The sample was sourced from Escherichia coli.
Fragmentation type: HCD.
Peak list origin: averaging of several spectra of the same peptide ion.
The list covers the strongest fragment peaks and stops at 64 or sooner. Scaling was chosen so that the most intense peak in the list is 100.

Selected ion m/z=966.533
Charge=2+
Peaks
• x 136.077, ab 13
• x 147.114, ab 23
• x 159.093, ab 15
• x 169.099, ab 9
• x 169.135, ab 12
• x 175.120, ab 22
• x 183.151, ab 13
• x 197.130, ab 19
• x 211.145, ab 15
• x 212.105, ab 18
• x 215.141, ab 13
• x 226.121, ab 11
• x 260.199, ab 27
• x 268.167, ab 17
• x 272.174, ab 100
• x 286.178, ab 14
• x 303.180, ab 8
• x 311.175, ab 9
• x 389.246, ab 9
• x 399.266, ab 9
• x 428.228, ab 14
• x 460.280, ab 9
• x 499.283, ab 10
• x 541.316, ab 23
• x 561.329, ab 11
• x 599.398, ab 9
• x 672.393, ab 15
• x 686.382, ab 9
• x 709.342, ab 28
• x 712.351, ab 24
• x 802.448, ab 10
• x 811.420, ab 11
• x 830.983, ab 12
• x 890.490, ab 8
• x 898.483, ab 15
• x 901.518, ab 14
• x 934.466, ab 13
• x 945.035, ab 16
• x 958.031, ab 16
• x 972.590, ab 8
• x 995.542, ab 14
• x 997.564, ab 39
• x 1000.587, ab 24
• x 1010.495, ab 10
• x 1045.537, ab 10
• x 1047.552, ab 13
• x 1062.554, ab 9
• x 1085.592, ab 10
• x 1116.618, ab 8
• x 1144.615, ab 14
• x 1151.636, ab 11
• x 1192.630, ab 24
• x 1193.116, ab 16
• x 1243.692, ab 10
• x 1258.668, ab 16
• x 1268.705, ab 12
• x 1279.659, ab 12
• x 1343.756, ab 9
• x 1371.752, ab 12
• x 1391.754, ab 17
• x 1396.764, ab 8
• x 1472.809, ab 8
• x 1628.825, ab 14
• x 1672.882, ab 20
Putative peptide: IDR[Carbamyl]LPPYVFNITAELK
P(correct): 99%
Runners-up: -
Mods: carbamylation on R3 | Molecular formula: C90H142N22O25 | Source protein: Glutamate-pyruvate aminotransferase AlaC (alaC, P77434) | Position in protein: 13-28 | Organism: Escherichia coli | Stretches of unproven order: I1-R3, P5-Y7
Matched peaks: imm(Y) 136.077; y(1) 147.114; y(2) 260.199; int ITA-H2O 268.167; int ITA 286.178; y(3) 389.246; b(3) 428.228; y(4) 460.280; b(8)^2 499.283; b(4) 541.316; y(5) 561.329; b(11)^2 686.382; b(7) 898.483; p-NH3^2 958.031; b(8) 997.564; a(9) 1116.618; b(9) 1144.615; b(10) 1258.668; a(11) 1343.756; b(11) 1371.752; y(12) 1391.754; b(12) 1472.809; b(14) 1672.882